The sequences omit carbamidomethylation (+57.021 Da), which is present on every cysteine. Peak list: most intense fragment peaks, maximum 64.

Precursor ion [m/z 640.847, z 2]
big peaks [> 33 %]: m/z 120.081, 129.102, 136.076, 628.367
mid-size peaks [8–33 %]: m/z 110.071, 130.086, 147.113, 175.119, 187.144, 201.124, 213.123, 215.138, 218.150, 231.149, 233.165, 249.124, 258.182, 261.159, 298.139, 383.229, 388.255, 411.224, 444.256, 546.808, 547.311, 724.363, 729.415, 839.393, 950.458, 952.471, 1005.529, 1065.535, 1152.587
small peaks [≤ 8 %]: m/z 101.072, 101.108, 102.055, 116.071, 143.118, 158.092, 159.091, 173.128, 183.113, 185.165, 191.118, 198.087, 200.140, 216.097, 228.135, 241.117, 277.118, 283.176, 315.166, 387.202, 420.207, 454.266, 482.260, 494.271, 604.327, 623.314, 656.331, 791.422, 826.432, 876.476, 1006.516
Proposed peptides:
* KFEFTPE(+14.02)GIAK - 90%
PTMs: methylation on E7 | Calculated monoisotopic mass: 1279.6812 Da | Share of listed intensity explained: 48% | Cleavages seen: 9 of 10 | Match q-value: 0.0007 | Protein match: Transketolase (NCU01328, F5HDV2) | Protein positions: 649-659
Peak labels: a1 (101.108), E immonium (102.055), F immonium (120.081), y1-H2O (129.102), y1-NH3 (130.086), y1 (147.113), y2-H2O (200.140), y2-NH3 (201.124), y2 (218.150), internal PE(+14.02)G (298.139), b3-H2O (387.202), y4 (388.255), internal PE(+14.02)GI (411.224), internal PE(+14.02)GIA (482.260), y6 (628.367), y7 (729.415), y8 (876.476), b8 (950.458), y9 (1005.529), y10 (1152.587)

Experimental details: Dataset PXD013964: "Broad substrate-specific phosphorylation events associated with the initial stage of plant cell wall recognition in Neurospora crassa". The sample was prepared from Neurospora crassa. Sample conditions: strain: FGSC 2489; genotype: wild type; medium: Vogel's salts, pre-grown on 2% sucrose; treatment: glucomannodextrins; dose: 2 mM; time: 2 minute. Protease: trypsin. Spectra from Q Exactive.